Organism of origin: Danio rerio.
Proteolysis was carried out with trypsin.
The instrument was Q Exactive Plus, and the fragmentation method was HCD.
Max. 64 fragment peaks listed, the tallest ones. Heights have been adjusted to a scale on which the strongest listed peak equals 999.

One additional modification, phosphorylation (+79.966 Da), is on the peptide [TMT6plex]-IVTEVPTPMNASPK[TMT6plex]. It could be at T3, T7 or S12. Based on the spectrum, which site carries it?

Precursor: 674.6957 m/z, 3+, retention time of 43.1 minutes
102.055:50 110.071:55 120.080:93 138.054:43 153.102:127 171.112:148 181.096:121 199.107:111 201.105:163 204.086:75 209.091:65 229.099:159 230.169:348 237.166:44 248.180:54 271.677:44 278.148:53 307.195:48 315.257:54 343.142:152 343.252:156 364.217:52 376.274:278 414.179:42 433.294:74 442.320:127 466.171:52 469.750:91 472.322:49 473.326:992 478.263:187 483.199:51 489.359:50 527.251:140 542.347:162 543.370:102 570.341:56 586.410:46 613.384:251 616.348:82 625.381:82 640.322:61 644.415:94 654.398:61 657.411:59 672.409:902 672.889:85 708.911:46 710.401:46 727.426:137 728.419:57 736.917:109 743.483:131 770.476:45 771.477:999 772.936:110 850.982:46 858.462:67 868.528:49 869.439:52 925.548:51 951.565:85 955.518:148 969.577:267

It is on S12, making the peptide [TMT6plex]-IVTEVPTPMNAS[Phospho]PK[TMT6plex]. Fits S12, not T7: y7++ at 527.251, y3+ at 640.322 and b7+ at 969.577. A modification at S12 accounts for b4+ at 672.409, b5+ at 771.477 and b7+ at 969.577, whereas one at T3 does not.

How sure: high
Marked peaks:
  102.055 immonium E
  171.112 int(PT-CO)
  181.096 int(PT-H2O)
  199.107 int(PT)
  201.105 int(PM-CO)
  229.099 int(PM)
  230.169 intact tag
  237.166 y2++
  271.677 y3-H3PO4++
  307.195 y4-H3PO4++
  315.257 a1+
  343.142 int(PMN)
  343.252 b1+
  364.217 y5-H3PO4++
  376.274 y1+
  414.179 int(PMNA)
  442.320 b2+
  473.326 y2+
  478.263 y7-H3PO4++
  527.251 y7++
  542.347 y3-H3PO4+
  543.370 b3+
  613.384 y4-H3PO4+
  640.322 y3+
  644.415 a4+
  654.398 b4-H2O+
  672.409 b4+
  727.426 y5-H3PO4+
  743.483 a5+
  771.477 b5+
  858.462 y6-H3PO4+
  868.528 b6+
  951.565 b7-H2O+
  955.518 y7-H3PO4+
  969.577 b7+